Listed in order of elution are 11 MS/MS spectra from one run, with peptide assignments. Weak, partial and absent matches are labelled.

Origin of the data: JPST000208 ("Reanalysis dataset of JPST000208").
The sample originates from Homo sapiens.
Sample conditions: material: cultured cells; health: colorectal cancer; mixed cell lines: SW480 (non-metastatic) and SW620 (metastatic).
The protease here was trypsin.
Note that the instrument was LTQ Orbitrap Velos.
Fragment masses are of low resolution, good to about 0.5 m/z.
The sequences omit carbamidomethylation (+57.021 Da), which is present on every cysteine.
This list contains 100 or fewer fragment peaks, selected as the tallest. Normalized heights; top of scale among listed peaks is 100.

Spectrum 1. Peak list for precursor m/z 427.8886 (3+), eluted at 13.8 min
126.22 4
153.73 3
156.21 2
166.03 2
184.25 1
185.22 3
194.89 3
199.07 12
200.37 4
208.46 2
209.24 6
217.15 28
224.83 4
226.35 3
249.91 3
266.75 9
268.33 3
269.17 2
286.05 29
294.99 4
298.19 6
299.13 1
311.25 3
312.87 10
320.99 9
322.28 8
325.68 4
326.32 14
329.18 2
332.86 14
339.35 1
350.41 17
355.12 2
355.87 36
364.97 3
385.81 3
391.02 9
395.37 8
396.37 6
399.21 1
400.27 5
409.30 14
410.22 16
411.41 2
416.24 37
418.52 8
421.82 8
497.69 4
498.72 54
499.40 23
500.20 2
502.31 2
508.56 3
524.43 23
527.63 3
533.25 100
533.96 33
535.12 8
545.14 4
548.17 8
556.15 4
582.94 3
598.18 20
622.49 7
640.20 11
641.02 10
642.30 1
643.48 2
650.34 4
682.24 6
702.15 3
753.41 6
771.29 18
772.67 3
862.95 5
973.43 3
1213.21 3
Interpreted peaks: none
Best candidate: unknown

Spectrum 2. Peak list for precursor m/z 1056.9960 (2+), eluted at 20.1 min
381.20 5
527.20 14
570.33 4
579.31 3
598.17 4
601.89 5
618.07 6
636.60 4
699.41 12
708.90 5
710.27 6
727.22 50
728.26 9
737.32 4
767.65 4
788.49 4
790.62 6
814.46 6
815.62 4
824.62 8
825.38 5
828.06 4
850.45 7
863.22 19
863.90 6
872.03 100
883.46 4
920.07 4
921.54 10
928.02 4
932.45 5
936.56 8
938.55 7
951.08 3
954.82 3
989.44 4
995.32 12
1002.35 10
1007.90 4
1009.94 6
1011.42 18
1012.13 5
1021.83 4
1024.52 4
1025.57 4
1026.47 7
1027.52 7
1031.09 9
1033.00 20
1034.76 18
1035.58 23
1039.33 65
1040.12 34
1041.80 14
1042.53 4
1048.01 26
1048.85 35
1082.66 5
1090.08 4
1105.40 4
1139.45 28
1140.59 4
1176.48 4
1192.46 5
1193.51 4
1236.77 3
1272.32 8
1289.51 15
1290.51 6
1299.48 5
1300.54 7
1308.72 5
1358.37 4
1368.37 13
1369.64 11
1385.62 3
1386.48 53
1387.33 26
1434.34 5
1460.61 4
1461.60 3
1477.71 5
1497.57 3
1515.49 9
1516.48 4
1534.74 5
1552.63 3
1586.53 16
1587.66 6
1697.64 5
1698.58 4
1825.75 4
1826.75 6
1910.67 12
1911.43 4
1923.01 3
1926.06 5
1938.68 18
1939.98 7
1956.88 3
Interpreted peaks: b5 (527.20) | y4 (579.31) | b6 (598.17) | b7-NH3 (710.27) | b7 (727.22) | b7 iso1 (728.26) | y6 (737.32) | y16-H2O²⁺ or y16-NH3²⁺ (863.22) | y16²⁺ (872.03) | y17²⁺ (936.56) | y9 (995.32) | p-H2O²⁺ (1048.01) | p-NH3²⁺ (1048.85) | y11 (1139.45) | y11 iso1 (1140.59) | b13-NH3 (1272.32) | b13 (1289.51) | b13 iso1 (1290.51) | y12 (1299.48) | b14-H2O (1358.37) | y13-H2O (1368.37) | y13 (1386.48) | y13 iso1 (1387.33) | y14-H2O (1497.57) | y14 (1515.49) | y15 (1586.53) | y15 iso1 (1587.66) | b17 (1697.64) | b17 iso1 (1698.58) | b18 (1825.75) | a19 (1910.67) | b19 (1938.68)
Best candidate: VAAERAESCGSGNSTGYQIR, probability 0.99
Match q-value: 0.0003
From protein: ATP-dependent DNA/RNA helicase DHX36 (DHX36, Q9H2U1)
Protein positions: 276-295

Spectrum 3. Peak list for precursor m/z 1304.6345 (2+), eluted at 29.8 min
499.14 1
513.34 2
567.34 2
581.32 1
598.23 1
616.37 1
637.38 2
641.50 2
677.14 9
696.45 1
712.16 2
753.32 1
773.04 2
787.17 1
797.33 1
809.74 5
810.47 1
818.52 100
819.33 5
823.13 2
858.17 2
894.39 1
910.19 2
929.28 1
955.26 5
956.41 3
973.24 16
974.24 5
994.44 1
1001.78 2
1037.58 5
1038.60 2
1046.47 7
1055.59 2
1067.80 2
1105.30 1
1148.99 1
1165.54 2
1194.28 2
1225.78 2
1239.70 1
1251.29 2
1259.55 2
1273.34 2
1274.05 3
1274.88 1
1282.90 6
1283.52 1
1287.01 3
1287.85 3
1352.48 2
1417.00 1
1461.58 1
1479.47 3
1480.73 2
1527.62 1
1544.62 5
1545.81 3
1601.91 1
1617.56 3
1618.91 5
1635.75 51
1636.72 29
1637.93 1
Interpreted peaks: y5 (513.34) | y12²⁺ (677.14) | b8-H2O (712.16) | y15²⁺ (818.52) | b10-H2O (955.26) | b10 (973.24) | b10 iso1 (974.24) | y20²⁺ (1046.47) | y15-NH3 (1618.91) | y15 (1635.75) | y15 iso1 (1636.72)
Best candidate: TGTQEVGGQDPGEAVQPCRQPLGAR, probability 0.90
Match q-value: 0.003
From protein: Opioid growth factor receptor (OGFR, Q9NZT2)
Protein positions: 426-450

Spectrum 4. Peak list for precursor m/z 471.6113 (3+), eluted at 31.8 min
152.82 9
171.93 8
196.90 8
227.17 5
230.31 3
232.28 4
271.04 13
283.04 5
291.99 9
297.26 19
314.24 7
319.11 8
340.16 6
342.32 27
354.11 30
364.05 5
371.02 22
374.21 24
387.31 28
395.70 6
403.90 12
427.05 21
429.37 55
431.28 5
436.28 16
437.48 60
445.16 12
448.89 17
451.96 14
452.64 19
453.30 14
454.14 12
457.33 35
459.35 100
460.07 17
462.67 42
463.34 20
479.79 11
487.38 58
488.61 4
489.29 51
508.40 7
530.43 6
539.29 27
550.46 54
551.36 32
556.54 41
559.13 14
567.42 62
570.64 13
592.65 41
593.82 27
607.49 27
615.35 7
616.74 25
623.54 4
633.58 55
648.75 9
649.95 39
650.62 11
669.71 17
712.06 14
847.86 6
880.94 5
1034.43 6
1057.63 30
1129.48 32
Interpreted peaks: none
Best candidate: no peptide assigned

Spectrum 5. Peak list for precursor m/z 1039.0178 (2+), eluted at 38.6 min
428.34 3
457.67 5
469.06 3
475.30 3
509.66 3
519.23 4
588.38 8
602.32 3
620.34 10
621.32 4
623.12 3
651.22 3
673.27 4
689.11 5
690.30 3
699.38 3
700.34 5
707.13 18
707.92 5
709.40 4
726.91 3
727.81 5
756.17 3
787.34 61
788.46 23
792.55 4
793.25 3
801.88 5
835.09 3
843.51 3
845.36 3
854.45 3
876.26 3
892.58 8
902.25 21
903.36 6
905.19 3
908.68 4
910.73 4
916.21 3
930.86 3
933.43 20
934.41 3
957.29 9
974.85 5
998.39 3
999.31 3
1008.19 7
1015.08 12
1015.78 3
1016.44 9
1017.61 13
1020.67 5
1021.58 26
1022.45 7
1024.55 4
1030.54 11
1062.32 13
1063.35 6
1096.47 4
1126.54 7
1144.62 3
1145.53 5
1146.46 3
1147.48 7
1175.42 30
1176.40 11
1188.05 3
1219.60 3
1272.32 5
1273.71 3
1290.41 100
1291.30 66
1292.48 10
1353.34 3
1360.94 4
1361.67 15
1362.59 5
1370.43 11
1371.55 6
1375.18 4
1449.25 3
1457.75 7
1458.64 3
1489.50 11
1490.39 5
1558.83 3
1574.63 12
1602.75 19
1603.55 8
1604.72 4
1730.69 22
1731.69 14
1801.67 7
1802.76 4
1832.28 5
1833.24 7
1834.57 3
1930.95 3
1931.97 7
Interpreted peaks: y4 (475.30) | b4 (519.23) | b5 (620.34) | b5 iso1 (621.32) | b6-H2O (689.11) | b6 (707.13) | y7 (787.34) | y7 iso1 (788.46) | y8 (902.25) | y8 iso1 (903.36) | b8-NH3 (916.21) | b8 (933.43) | b8 iso1 (934.41) | y9-NH3 (998.39) | b9 (1062.32) | b9 iso1 (1063.35) | y10-H2O (1126.54) | b10 (1175.42) | b10 iso1 (1176.40) | b11-H2O (1272.32) | b11 (1290.41) | b11 iso1 (1291.30) | b12 (1361.67) | b12 iso1 (1362.59) | y12 (1370.43) | y12 iso1 (1371.55) | b13 (1489.50) | b13 iso1 (1490.39) | a14 (1574.63) | b14 (1602.75) | b14 iso1 (1603.55) | b15 (1730.69) | b15 iso1 (1731.69) | b16 (1801.67) | b16 iso1 (1802.76) | b17 (1930.95)
Best candidate: ARQYTSPEEIDAQLQAEK, probability 0.99
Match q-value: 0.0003
From protein: 28 kDa heat- and acid-stable phosphoprotein (PDAP1, Q13442)
Protein positions: 14-31

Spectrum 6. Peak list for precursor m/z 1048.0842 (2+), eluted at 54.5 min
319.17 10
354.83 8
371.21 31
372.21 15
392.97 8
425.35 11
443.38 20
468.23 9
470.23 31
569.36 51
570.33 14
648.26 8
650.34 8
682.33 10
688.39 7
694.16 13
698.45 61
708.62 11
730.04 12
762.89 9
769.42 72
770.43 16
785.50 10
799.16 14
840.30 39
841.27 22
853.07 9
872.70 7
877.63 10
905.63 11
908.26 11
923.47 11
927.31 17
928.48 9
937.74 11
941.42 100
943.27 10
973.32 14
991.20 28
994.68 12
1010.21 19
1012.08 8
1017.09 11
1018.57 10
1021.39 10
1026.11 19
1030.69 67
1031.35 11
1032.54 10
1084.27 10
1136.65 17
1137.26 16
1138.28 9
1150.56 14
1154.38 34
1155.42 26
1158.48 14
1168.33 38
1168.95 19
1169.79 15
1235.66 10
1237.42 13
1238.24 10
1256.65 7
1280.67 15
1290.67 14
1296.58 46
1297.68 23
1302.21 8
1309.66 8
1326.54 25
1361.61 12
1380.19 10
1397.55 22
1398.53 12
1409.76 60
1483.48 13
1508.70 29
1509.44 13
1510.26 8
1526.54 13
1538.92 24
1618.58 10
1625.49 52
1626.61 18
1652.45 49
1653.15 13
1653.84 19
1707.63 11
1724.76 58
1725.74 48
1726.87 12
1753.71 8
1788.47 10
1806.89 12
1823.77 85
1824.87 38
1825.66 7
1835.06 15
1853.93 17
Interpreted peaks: y3 (371.21) | y4 (470.23) | y5 (569.36) | y5 iso1 (570.33) | y6 (698.45) | y7 (769.42) | y7 iso1 (770.43) | b8 (799.16) | y8 (840.30) | y8 iso1 (841.27) | y9-H2O (923.47) | b9 (927.31) | b9 iso1 (928.48) | y9 (941.42) | y18²⁺ (991.20) | y11-H2O (1150.56) | b11 (1154.38) | b11 iso1 (1155.42) | y11 (1168.33) | b12-H2O (1237.42) | b12-H2O iso1 (1238.24) | y12 (1296.58) | y12 iso1 (1297.68) | b13-NH3 (1309.66) | b13 (1326.54) | b14 (1397.55) | b14 iso1 (1398.53) | y13 (1409.76) | b15-H2O (1508.70) | b15 (1526.54) | y14 (1538.92) | b16 (1625.49) | b16 iso1 (1626.61) | y15 (1652.45) | b17 (1724.76) | b17 iso1 (1725.74) | b18-NH3 (1806.89) | b18 (1823.77) | b18 iso1 (1824.87)
Best candidate: GGKTVNELQNLTAAEVVVPR, probability 0.99
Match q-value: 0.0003
From protein: Insulin-like growth factor 2 mRNA-binding protein 1 (IGF2BP1, Q9NZI8)
Protein positions: 506-525

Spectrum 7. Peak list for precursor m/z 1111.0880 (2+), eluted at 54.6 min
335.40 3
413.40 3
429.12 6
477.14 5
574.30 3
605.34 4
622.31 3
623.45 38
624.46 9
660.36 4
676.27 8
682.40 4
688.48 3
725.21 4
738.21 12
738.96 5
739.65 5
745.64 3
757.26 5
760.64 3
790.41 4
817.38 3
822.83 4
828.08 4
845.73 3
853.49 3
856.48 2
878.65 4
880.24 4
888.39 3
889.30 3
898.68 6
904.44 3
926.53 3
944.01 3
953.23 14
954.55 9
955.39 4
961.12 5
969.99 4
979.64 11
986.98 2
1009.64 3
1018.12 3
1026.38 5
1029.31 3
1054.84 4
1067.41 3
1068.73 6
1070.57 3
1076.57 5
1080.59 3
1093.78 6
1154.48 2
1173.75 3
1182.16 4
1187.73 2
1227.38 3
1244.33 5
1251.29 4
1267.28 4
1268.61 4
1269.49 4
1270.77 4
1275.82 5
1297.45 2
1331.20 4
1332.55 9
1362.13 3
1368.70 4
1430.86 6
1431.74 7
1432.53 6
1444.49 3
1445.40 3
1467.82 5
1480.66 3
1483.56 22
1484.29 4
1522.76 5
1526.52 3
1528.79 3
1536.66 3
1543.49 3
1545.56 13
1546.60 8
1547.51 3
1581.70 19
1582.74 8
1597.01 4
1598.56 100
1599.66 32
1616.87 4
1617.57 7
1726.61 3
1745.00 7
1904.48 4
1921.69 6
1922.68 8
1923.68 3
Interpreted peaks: none
Best candidate: unassigned

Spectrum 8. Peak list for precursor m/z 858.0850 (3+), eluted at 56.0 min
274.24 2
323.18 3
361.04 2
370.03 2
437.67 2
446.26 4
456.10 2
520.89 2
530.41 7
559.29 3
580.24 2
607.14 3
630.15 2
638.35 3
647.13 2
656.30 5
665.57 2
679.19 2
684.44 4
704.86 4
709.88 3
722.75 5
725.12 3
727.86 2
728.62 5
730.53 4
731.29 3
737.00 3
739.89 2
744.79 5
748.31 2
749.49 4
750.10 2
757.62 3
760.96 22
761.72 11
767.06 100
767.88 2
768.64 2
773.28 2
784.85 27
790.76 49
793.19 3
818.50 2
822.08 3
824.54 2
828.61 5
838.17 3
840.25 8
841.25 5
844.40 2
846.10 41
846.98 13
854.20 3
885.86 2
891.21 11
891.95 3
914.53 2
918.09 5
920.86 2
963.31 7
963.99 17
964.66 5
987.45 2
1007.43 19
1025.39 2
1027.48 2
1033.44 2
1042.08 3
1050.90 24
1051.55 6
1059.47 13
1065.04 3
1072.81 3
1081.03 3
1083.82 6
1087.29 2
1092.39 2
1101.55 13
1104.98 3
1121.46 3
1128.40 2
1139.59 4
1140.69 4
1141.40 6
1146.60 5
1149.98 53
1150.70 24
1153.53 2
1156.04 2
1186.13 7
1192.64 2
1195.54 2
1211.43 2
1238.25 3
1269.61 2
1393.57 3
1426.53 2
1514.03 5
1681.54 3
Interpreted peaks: b3 (274.24) | b6 (559.29) | y21³⁺ (767.06) | y22-H2O³⁺ (784.85) | y22³⁺ (790.76) | y7 (891.21) | y17²⁺ (963.99) | y18²⁺ (1007.43) | b10 (1027.48) | y19²⁺ (1050.90) | y9 (1059.47) | y20²⁺ (1101.55) | y10 (1146.60) | y21²⁺ (1149.98)
Best candidate: SDAPTSSSFFTGLKSPAPEQFQSR, probability 0.99
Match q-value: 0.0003
From protein: SH3 domain-binding protein 4 (SH3BP4, Q9P0V3)
Protein positions: 257-280

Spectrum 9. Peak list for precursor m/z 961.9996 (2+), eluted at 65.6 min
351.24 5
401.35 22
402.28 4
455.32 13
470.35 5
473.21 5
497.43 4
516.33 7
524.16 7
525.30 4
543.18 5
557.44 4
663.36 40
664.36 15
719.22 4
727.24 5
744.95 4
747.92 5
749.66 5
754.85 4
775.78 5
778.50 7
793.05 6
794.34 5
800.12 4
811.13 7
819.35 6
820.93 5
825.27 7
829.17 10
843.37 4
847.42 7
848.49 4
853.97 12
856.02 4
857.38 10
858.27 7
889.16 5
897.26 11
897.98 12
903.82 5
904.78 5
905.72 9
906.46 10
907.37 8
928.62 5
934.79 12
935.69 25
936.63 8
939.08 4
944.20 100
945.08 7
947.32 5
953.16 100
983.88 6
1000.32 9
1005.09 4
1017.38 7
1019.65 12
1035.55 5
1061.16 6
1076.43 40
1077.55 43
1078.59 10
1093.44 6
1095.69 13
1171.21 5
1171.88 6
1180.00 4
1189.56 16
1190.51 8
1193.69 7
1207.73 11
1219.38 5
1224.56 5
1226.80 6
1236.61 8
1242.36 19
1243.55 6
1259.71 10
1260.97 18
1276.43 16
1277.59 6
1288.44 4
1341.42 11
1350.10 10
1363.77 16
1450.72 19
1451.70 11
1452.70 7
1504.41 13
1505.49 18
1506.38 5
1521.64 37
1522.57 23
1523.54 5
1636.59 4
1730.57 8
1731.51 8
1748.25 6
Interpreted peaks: y3 (401.35) | b5-H2O (455.32) | b5 (473.21) | y4 (516.33) | b6-NH3 (543.18) | y5 (663.36) | y5 iso1 (664.36) | y6 (778.50) | a9 (819.35) | b9 (847.42) | b9 iso1 (848.49) | y16²⁺ (853.97) | y7 (906.46) | p-H2O²⁺ (953.16) | b11-NH3 (1000.32) | b11 (1017.38) | y8 (1019.65) | y9 (1076.43) | y10 (1189.56) | y10 iso1 (1190.51) | y11-NH3 (1259.71) | y11 (1276.43) | y11 iso1 (1277.59) | y12 (1363.77) | y13 (1450.72) | y13 iso1 (1451.70) | y14 (1521.64)
Best candidate: ESGKASSSLGLQDFDLLR, probability 0.99
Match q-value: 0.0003
From protein: Protein kinase C iota type (PRKCI, P41743)
Protein positions: 241-258

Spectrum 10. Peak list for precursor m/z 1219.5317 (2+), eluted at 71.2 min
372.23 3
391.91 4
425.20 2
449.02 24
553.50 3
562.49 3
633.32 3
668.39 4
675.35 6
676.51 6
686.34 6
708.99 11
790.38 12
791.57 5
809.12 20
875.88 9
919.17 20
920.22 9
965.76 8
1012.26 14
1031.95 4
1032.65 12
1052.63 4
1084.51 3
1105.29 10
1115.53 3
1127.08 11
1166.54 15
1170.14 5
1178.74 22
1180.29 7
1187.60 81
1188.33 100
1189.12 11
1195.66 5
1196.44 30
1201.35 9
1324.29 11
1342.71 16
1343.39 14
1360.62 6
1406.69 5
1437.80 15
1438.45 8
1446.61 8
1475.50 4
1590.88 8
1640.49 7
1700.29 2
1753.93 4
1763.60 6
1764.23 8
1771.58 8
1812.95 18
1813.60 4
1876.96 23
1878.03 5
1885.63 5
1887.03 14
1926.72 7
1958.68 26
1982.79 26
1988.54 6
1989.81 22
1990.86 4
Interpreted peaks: y3 (391.91) | y4 (449.02) | y5 (562.49) | b6 (668.39) | y6 (675.35) | y7 (790.38) | y7 iso1 (791.57) | y8 (919.17) | y8 iso1 (920.22) | y17²⁺ (1012.26) | y9 (1032.65) | y19²⁺ (1127.08) | y10 (1195.66) | y11 (1324.29) | b12 (1406.69) | y12 (1437.80) | y15-NH3 (1753.93) | b15 (1763.60) | b16 (1876.96) | b16 iso1 (1878.03) | y16 (1885.63) | b17 (1989.81) | b17 iso1 (1990.86)
Best candidate: GQTEHDEGM[Oxidation]LEYLEDIIGCGR, probability 0.90
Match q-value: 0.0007
From protein: Structural maintenance of chromosomes protein 4 (SMC4, Q9NTJ3)
Protein positions: 242-262

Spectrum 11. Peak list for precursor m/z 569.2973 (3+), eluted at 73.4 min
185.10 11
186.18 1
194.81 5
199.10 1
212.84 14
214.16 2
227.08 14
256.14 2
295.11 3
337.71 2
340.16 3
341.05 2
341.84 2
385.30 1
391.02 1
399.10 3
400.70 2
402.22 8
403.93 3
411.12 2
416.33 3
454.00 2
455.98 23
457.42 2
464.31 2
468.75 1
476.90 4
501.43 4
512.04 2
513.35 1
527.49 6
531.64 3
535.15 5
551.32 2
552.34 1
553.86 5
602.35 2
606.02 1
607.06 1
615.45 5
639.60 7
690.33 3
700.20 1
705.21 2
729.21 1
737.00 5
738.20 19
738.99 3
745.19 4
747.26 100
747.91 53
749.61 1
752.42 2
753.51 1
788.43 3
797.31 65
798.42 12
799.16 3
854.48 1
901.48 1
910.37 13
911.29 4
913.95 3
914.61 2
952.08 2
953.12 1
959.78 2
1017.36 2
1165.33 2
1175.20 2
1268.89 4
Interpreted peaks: a2 or y3²⁺ (185.10) | b8²⁺ (455.98) | y13-H2O²⁺ (738.20) | y13²⁺ (747.26) | y14²⁺ (797.31) | b8 (910.37) | b8 iso1 (911.29)
Best candidate: LVEGNPNWLQGEPPR, probability 0.35